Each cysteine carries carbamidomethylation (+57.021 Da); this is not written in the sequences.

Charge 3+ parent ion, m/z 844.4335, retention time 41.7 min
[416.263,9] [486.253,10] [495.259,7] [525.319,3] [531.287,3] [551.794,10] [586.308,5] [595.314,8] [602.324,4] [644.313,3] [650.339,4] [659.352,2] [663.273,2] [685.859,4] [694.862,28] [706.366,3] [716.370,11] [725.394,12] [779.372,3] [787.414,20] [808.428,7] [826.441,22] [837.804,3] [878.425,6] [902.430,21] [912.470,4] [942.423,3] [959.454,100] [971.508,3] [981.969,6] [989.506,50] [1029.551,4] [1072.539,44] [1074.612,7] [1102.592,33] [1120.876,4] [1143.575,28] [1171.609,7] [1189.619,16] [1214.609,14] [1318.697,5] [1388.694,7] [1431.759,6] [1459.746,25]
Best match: [+27.9949]-RVQLAETYLSQAALGDANADAIGR
Chance of being right: 0.70
Runners-up: nothing close
Neutral mass: 2530.279 Da
Assignments:
* 959.454 = y10
* 989.506 = b8
* 1072.539 = y11
* 1102.592 = b9
* 694.862 = b12++
* 1143.575 = y12
* 1459.746 = b13
* 826.441 = b7
* 902.430 = y9
* 787.414 = y8
* 1189.619 = b10
* 1214.609 = y13
* 725.394 = b6
* 716.370 = y7
* 551.794 = b9++
* 486.253 = b8-H2O++
* 416.263 = y4
* 595.314 = b10++
* 1171.609 = b10-H2O
* 808.428 = b7-H2O
* 495.259 = b8++
* 1431.759 = a13
* 586.308 = b10-H2O++
* 685.859 = b12-H2O++
* 650.339 = b11-H2O++
* 602.324 = y6
* 525.319 = b4
* 942.423 = y10-NH3
* 531.287 = y5
* 971.508 = b8-H2O
* 659.352 = b11++

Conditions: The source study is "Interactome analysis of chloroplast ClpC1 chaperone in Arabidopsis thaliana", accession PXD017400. Organism of origin: Arabidopsis thaliana. The sample: material: rosette leaf, StrepTactin affinity eluate. Enzyme used for proteolysis: trypsin. The measurements were made on Q Exactive.